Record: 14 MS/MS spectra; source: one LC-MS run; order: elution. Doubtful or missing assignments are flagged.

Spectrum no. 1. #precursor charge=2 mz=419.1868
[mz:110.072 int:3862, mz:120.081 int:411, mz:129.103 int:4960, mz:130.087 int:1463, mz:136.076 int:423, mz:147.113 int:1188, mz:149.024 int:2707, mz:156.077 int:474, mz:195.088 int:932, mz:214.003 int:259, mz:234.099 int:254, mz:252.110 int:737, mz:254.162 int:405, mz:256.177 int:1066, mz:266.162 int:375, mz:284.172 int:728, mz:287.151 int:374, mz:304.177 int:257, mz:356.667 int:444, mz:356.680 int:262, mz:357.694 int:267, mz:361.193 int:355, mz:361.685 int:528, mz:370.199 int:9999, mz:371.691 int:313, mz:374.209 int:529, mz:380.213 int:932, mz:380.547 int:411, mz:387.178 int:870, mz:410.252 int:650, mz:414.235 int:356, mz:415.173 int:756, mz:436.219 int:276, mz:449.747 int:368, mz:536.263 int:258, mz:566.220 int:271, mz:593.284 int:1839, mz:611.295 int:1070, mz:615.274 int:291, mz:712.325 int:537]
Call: no reliable match

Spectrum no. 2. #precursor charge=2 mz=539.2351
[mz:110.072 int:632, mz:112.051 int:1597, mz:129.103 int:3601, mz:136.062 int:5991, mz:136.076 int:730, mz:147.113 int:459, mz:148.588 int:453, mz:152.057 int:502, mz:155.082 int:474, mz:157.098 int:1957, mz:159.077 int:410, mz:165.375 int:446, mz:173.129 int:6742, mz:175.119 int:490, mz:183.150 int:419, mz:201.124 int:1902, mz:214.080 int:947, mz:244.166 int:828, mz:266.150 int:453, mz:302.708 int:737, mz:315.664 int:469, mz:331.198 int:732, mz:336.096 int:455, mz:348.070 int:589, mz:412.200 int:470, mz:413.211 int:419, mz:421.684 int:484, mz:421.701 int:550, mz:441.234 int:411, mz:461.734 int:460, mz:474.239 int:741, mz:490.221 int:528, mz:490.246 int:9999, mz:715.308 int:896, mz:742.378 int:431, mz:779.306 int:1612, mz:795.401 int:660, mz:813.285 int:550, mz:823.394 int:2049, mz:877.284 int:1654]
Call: no peptide assigned

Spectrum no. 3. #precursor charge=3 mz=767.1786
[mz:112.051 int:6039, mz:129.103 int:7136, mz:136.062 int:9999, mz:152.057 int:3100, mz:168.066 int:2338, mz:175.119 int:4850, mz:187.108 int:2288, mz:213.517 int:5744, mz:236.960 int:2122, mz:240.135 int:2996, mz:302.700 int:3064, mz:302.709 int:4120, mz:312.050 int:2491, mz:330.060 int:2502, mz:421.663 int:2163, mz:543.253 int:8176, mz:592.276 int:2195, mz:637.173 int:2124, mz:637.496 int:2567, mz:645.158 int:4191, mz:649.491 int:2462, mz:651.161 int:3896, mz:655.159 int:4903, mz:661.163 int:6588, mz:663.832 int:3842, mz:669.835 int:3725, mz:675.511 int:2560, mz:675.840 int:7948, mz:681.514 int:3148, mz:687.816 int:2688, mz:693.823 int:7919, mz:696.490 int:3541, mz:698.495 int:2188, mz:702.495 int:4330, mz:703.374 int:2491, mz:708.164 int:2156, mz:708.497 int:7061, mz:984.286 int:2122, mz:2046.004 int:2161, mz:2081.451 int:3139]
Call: no confident match

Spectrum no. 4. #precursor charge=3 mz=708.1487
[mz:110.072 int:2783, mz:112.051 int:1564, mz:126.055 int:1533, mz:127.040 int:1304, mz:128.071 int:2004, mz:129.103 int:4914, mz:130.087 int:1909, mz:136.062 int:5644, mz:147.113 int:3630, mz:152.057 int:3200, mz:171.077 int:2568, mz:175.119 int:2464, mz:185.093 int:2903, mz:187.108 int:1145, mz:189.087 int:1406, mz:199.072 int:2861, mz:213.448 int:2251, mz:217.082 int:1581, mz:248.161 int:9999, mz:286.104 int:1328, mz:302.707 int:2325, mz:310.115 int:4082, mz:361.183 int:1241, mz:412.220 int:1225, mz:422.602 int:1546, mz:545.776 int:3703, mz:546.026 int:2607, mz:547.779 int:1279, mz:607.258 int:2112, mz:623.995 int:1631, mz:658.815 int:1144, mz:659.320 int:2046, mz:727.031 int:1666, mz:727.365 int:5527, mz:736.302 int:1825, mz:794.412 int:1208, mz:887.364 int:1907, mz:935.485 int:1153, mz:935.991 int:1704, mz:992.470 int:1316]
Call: not identified

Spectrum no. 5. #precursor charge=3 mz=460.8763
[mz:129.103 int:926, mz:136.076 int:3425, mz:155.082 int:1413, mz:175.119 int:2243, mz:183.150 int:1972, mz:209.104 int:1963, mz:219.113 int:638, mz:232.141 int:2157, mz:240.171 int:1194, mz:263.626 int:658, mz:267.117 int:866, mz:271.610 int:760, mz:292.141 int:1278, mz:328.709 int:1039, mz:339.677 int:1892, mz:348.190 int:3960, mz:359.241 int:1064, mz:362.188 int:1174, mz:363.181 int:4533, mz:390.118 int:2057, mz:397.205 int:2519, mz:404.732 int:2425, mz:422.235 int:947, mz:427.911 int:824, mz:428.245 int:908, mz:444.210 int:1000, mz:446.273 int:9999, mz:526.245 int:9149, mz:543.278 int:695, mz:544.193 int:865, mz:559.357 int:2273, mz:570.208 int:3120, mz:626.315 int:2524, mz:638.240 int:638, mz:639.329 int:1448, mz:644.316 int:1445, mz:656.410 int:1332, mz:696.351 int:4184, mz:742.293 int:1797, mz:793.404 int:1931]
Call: no reliable match

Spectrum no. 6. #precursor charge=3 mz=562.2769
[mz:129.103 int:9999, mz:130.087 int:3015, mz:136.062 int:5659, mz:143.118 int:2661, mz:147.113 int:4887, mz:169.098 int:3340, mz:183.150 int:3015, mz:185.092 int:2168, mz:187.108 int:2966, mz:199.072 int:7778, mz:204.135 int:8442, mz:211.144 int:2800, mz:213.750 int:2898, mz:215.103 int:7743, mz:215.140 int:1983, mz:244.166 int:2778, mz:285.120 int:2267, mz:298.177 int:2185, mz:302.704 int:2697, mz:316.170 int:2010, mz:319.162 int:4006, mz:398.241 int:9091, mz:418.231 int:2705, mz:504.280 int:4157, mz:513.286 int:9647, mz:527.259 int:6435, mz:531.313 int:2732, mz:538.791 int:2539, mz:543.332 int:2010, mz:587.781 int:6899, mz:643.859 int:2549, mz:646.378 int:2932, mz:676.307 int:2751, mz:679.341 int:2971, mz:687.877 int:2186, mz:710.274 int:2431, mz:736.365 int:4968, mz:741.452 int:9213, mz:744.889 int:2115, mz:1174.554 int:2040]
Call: unidentified

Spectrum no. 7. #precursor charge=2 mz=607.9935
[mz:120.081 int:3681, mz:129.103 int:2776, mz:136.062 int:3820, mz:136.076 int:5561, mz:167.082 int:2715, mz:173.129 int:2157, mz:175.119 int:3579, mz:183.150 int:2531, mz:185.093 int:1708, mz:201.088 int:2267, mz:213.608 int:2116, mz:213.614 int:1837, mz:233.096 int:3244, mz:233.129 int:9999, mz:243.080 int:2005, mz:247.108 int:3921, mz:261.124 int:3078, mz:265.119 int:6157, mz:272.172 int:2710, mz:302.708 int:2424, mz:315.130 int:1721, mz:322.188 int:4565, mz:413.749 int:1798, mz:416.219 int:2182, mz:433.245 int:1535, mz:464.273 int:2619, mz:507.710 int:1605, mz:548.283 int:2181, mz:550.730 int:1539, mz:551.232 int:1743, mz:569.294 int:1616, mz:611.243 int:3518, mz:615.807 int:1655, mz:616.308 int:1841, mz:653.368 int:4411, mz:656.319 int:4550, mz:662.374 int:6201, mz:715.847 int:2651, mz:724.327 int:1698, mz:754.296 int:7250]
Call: unassigned

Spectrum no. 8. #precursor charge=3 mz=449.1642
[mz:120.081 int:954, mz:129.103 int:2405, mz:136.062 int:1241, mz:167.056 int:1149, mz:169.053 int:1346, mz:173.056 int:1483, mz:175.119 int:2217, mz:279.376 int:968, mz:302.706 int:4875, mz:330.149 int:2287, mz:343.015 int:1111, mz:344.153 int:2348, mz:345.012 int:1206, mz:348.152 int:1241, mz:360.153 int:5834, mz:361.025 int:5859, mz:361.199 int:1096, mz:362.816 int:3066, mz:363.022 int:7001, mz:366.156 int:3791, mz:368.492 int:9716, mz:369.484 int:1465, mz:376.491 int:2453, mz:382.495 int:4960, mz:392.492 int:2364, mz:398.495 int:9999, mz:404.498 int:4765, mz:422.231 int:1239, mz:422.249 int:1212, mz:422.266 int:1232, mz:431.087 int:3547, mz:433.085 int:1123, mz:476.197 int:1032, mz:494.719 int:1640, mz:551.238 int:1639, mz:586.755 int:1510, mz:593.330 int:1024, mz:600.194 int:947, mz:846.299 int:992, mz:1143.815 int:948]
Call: unknown

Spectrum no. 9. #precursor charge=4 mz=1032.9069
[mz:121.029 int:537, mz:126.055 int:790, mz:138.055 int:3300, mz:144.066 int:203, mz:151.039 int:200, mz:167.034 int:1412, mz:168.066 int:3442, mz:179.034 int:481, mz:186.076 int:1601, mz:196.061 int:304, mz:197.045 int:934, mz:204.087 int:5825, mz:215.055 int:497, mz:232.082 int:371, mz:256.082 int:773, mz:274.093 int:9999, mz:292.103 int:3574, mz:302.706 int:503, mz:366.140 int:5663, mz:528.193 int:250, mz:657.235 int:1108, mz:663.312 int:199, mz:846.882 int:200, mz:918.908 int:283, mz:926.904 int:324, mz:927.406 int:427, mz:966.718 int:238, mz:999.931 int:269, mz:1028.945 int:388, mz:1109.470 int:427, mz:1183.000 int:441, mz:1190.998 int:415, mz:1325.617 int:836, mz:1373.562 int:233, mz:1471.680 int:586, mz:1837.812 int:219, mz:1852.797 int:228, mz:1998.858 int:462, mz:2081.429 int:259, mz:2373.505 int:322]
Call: no confident match

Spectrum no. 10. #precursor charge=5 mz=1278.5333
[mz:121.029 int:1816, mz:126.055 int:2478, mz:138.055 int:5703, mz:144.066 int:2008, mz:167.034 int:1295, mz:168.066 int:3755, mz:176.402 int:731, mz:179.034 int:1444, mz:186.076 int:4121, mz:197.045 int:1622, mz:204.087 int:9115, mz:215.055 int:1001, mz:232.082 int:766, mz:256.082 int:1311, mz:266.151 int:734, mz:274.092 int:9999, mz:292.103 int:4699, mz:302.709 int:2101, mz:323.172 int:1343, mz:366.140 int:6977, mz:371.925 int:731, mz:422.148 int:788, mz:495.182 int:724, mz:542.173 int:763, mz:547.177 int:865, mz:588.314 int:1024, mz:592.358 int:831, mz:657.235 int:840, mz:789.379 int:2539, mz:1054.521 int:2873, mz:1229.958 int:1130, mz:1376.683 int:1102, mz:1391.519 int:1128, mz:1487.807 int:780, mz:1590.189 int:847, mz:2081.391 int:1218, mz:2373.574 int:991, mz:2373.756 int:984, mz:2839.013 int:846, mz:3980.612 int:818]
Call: unidentified

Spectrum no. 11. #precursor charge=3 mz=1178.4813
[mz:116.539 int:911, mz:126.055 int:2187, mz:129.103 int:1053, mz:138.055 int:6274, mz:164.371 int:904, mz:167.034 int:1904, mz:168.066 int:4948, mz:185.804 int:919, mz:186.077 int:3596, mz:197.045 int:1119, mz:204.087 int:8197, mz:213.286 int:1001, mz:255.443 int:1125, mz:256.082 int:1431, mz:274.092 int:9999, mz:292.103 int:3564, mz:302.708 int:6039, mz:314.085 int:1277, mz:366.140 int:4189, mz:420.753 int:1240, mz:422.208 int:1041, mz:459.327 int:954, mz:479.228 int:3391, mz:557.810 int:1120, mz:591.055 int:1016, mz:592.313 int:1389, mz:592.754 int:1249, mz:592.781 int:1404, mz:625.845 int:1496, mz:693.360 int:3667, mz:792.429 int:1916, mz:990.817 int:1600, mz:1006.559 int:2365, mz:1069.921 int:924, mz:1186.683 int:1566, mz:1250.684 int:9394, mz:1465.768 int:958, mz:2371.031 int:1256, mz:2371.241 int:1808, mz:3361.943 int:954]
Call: unassigned

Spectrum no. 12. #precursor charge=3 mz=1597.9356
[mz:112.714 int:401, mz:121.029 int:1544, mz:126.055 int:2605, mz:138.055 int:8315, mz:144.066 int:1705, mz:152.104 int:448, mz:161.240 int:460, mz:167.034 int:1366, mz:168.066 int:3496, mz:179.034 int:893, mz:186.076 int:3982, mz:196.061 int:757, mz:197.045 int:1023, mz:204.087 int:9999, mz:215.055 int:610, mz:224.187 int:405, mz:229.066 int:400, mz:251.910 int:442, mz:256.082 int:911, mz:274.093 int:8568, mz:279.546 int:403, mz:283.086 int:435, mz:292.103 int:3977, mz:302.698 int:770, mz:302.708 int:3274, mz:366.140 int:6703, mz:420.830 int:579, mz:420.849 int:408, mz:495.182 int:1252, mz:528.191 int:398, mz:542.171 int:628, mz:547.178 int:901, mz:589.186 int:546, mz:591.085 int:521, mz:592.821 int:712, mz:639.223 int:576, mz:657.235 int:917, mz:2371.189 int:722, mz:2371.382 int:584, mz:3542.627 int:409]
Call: unknown

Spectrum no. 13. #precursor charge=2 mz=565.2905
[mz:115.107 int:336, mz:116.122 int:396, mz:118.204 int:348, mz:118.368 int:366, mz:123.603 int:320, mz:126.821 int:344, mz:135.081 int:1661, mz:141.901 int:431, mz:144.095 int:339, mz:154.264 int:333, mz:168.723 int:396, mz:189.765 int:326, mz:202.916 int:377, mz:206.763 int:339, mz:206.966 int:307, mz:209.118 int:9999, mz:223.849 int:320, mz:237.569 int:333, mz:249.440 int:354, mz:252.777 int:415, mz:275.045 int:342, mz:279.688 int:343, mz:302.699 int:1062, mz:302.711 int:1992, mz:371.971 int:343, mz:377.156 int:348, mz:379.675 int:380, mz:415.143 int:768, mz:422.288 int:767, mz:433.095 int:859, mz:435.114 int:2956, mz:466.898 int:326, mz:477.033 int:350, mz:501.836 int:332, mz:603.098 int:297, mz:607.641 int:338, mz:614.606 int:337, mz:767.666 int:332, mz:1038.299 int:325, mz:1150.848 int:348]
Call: no confident match

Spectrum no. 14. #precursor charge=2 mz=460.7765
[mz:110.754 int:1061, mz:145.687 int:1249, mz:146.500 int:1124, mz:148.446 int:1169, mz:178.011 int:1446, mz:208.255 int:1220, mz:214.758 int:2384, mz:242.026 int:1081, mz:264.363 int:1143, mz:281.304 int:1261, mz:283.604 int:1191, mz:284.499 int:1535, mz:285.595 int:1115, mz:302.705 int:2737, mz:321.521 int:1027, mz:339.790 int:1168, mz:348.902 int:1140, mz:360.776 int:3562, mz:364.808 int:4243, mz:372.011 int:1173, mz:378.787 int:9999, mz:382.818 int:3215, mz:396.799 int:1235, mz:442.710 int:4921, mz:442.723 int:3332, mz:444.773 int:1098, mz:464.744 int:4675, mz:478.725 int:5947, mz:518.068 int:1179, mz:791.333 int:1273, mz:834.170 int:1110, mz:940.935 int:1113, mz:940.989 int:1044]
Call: unknown

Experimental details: Sample origin: Homo sapiens. Postmortem brain regions affected in the limbic stage of Alzheimer's disease (Braak III-IV) were compared with control brains by global proteomics, acetylation stoichiometry and phosphoproteomics. The regions are total hippocampus, CA1, entorhinal cortex and perirhinal cortex. Only 7 runs are deposited here, all from Alzheimer's disease tissue, mostly phosphoproteome runs. Recorded for this sample: material: brain tissue, hippocampal formation; clinical group: Alzheimer's disease (Braak stage III-IV); extract: Fe(III)-IMAC phosphopeptide enrichment. The protease used was trypsin. The mass spectrometer used was Q Exactive HF, with HCD as the fragmentation method.